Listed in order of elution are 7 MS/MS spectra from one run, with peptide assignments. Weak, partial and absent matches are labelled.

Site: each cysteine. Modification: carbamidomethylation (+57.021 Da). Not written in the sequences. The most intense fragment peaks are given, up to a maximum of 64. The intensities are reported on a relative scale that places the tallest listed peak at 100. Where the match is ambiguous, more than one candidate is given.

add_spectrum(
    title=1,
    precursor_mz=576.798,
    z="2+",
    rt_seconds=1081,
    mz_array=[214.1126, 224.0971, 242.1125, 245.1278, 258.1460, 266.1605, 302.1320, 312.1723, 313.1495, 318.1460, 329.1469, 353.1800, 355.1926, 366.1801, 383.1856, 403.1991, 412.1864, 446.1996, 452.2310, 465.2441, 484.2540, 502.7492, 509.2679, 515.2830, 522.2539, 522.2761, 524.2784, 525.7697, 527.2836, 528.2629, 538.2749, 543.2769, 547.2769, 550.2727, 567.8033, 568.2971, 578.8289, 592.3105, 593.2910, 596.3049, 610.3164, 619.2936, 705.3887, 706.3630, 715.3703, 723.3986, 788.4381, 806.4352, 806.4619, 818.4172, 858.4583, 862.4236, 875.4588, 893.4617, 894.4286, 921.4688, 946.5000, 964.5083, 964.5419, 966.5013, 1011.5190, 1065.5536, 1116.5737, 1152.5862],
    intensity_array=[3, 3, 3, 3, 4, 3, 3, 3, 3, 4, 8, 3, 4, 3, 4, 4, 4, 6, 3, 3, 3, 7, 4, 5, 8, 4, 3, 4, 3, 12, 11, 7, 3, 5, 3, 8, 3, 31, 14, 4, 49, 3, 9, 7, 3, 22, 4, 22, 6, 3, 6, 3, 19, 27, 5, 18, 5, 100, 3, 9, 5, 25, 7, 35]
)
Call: unknown
Measured neutral mass: 1151.581 Da

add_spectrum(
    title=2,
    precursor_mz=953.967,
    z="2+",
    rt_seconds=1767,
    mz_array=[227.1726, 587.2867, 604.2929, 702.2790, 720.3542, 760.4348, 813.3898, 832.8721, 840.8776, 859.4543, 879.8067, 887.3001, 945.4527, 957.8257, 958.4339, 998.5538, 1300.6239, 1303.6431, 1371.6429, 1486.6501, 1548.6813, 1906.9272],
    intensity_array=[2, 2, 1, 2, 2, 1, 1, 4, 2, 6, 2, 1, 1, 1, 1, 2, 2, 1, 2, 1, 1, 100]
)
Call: unassigned
Measured neutral mass: 1905.919 Da

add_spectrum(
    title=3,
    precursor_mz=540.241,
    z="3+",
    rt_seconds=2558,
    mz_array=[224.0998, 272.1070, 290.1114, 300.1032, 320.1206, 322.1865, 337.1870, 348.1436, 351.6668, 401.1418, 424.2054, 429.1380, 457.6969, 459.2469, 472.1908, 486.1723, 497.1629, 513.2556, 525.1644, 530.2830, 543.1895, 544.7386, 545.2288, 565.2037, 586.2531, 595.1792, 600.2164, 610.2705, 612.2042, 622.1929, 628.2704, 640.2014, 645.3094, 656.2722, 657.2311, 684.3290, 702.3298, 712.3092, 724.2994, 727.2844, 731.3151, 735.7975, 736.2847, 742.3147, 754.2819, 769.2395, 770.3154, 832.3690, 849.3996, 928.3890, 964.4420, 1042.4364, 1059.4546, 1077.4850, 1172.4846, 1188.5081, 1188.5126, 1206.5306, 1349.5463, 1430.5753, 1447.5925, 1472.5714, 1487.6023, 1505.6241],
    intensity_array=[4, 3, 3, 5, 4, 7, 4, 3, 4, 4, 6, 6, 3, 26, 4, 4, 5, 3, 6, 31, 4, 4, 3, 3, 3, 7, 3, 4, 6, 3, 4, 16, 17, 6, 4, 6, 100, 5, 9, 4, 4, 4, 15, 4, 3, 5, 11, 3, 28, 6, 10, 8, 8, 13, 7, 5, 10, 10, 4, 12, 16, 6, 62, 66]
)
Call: IGQ[-17.0265]MENNFGDAHFR
Chance of being right: 0.70
Alternatives: -
Measured neutral mass: 1617.701 Da
Labelled peaks:
- 300.1032: internal-GQ[-17.0265]M
- 322.1865: y2
- 351.6668: y6^2
- 459.2469: y3
- 513.2556: y4-17
- 530.2830: y4
- 645.3094: y5
- 656.2722: b6
- 684.3290: y6-18
- 702.3298: y6
- 742.3147: a7
- 770.3154: b7
- 832.3690: y7-17
- 849.3996: y7
- 1077.4850: y9
- 1188.5126: y10-18
- 1206.5306: y10
- 1430.5753: y12-18
- 1487.6023: y13-18
- 1505.6241: y13

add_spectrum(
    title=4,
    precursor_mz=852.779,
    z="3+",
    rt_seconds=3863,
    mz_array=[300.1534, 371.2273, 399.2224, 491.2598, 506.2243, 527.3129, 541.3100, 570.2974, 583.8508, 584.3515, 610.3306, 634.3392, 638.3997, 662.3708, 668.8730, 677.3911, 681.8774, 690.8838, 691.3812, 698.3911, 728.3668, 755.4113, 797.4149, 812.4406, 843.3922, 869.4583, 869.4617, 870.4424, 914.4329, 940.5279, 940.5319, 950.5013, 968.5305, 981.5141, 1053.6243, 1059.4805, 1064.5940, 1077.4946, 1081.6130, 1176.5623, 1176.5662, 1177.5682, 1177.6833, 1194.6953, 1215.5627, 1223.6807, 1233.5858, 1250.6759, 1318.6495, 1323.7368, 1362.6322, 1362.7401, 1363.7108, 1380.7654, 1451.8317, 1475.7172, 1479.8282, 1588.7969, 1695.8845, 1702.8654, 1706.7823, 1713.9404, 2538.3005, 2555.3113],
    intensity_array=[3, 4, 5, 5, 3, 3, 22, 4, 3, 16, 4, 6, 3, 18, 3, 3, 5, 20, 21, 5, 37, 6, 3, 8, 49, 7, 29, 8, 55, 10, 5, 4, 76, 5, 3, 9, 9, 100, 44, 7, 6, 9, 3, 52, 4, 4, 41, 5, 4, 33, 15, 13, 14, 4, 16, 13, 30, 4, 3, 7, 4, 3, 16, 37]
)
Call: RNTLVNGGGVILEGVYADGT[-18.0106]PNTTR
Chance of being right: 0.55
Alternatives: RNTLVNGGGVILEGVYADGTPNT[-18.0106]TR (prob. 0.15); RNTLVNGGGVILEGVYADGTPNTT[-18.0106]R (prob. 0.15)
The site of the modification is ambiguous.
Measured neutral mass: 2555.315 Da
Labelled peaks, taking the likeliest candidate:
- 300.1534: internal-LEG
- 399.2224: internal-LEGV
- 491.2598: y4
- 541.3100: b11^2
- 570.2974: y5-18
- 584.3515: b5
- 662.3708: b13^2
- 681.8774: b14-18^2
- 690.8838: b14^2
- 691.3812: b14^2 iso1
- 698.3911: b6
- 728.3668: y7
- 755.4113: b7
- 812.4406: b8
- 843.3922: y8
- 869.4583: b9
- 914.4329: y9
- 940.5319: a10
- 968.5305: b10
- 1059.4805: y10-18
- 1064.5940: b11-17
- 1077.4946: y10
- 1081.6130: b11
- 1176.5662: y11
- 1194.6953: b12
- 1233.5858: y12
- 1323.7368: b13
- 1362.6322: y13
- 1362.7401: b14-18
- 1380.7654: b14
- 1451.8317: a15
- 1475.7172: y14
- 1479.8282: b15
- 1588.7969: y15
- 1713.9404: b17

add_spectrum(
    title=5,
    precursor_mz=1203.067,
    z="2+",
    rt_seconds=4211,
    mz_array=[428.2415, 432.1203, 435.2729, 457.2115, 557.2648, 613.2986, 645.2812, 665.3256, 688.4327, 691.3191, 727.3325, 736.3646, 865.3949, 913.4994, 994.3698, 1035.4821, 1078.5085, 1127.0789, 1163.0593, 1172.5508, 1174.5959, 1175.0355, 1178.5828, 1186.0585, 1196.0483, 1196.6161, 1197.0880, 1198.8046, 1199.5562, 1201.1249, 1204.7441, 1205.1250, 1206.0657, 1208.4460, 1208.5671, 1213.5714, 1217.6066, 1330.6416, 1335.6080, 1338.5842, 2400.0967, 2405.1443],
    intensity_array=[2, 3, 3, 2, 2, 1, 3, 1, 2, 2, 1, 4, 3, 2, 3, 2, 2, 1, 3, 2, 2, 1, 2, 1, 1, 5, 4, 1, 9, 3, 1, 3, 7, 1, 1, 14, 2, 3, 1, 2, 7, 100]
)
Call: VVDQNGNVLMEQNVEAN[+0.9840]DIFR
Chance of being right: 0.85
Alternatives: -
Measured neutral mass: 2404.119 Da
Labelled peaks:
- 435.2729: y3
- 613.2986: b6
- 665.3256: y5
- 727.3325: b7
- 736.3646: y6
- 865.3949: y7
- 1078.5085: y9
- 1199.5562: b11
- 1335.6080: y11

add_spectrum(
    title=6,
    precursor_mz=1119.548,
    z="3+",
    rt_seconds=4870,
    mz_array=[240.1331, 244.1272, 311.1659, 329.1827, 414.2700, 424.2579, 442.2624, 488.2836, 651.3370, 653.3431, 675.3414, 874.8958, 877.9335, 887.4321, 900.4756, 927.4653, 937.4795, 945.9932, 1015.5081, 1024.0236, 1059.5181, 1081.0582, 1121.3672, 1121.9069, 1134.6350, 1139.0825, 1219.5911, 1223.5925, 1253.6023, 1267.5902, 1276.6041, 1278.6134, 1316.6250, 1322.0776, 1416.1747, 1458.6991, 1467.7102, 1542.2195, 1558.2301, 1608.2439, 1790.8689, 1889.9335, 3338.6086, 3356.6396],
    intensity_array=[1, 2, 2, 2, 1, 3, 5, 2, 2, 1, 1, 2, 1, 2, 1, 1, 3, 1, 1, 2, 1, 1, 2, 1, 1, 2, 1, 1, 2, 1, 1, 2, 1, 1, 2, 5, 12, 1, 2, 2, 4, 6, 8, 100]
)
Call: AGLSLSYLDDYLNHN[+0.9840]IVPESVQEFYNLNK
Chance of being right: 0.45
Alternatives: AGLSLSYLDDYLN[+0.9840]HNIVPESVQEFYNLNK (prob. 0.40)
The site of the modification is ambiguous.
Measured neutral mass: 3355.622 Da
Labelled peaks, taking the likeliest candidate:
- 244.1272: y2-17
- 311.1659: b4-18
- 329.1827: b4
- 414.2700: a5
- 424.2579: b5-18
- 442.2624: b5
- 488.2836: y4
- 651.3370: y5
- 887.4321: b16-17^2
- 927.4653: y7
- 1223.5925: y10-18
- 1267.5902: y21-18^2
- 1276.6041: y21^2
- 1467.7102: y12
- 1558.2301: y26^2
- 1790.8689: b16
- 1889.9335: b17
- 3356.6396: parent

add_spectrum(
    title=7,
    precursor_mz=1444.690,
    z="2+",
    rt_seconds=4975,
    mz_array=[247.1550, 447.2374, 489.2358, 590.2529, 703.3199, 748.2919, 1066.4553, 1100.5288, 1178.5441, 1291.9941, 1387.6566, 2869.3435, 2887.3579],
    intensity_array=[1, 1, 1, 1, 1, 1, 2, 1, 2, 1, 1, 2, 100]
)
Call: LMNTENNFTLPGADMYLGAQLFDGVR picked at isotope +1
Chance of being right: 0.30
Alternatives: LMN[+0.9840]TENNFTLPGADMYLGAQLFDGVR (prob. 0.05)
Measured neutral mass: 2887.365 Da (M+1 peak)
Labelled peaks, taking the likeliest candidate:
- 703.3199: b6
- 1178.5441: b10
- 1387.6566: y25^2
- 2887.3579: parent

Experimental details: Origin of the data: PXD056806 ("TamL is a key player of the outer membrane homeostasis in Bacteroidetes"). The biological material was derived from Flavobacterium johnsoniae. Sample conditions: medium: CYE medium. Digestion enzyme: trypsin. Measured on timsTOF Pro.